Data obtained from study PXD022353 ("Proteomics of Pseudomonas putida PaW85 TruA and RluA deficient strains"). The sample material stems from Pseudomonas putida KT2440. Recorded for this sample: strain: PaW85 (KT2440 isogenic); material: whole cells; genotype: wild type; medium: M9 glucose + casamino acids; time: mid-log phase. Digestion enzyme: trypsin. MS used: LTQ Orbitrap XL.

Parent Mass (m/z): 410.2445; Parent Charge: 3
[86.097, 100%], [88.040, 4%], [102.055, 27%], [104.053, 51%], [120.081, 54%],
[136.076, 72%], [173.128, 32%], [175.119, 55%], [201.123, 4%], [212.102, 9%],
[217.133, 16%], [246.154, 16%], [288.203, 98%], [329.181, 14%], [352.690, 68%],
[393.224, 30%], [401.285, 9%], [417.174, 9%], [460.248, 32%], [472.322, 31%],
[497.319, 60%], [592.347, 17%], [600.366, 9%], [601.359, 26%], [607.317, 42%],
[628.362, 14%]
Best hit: RVLAGMEALLR
Posterior probability: 99%
Modifications: none; Monoisotopic mass: 1227.7122 Da; Error: -0.4 ppm; Matched intensity: 59%; Bond coverage: 6 of 10; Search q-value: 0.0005; Protein match: Transcriptional regulator, tetR family (PP_1515, Q88MQ5); Residues: 141-151; Organism: Pseudomonas putida; Residues the ladder does not order: R1-G5
Matched peaks: 86.10 is Imm-L/I; 102.06 is Imm-E; 104.05 is Imm-M; 120.08 is b2-NH3^2; 175.12 is y1; 288.20 is y2; 401.29 is y3; 472.32 is y4; 497.32 is b5; 600.37 is a6; 601.36 is y5; 628.36 is b6